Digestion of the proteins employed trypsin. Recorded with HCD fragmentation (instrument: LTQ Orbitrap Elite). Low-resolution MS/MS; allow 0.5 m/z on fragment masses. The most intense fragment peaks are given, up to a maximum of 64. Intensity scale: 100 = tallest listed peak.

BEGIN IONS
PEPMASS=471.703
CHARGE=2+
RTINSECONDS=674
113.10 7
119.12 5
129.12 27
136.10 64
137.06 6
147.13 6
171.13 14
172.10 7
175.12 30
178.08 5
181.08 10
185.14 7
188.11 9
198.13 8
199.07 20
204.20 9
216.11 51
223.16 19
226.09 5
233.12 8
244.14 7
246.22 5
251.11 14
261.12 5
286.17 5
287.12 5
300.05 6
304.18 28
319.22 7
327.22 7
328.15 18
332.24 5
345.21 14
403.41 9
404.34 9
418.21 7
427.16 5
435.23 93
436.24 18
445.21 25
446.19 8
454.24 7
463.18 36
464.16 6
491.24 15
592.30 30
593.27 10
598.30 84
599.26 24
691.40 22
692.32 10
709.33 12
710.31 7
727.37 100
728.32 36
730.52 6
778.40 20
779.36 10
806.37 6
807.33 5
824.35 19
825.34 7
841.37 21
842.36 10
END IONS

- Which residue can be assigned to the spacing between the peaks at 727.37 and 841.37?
  Observed 114.00, residue mass 114.04, matched to asparagine (N).

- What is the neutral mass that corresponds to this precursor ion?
  M = (m/z − 1.00728) × 2 = 941.391 Da.

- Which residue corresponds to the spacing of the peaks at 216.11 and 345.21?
  The two peaks differ by 129.10; this matches glutamate (E), residue mass 129.04.

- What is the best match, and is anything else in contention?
    TNEYMER	0.99

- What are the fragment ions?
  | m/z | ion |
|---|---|
| 136.10 | immonium Y |
| 175.12 | y1 |
| 188.11 | a2 |
| 198.13 | b2-H2O |
| 199.07 | b2-NH3 |
| 216.11 | b2 |
| 286.17 | y2-H2O |
| 304.18 | y2 |
| 327.22 | b3-H2O |
| 328.15 | b3-NH3 |
| 345.21 | b3 |
| 418.21 | y3-NH3 |
| 435.23 | y3 |
| 436.24 | y3 M+1 |
| 463.18 | precursor-H2O^2+ |
| 491.24 | b4-NH3 |
| 598.30 | y4 |
| 599.26 | y4 M+1 |
| 709.33 | y5-H2O |
| 727.37 | y5 |
| 728.32 | y5 M+1 |
| 824.35 | y6-NH3 |
| 825.34 | y6-NH3 M+1 |
| 841.37 | y6 |
| 842.36 | y6 M+1 |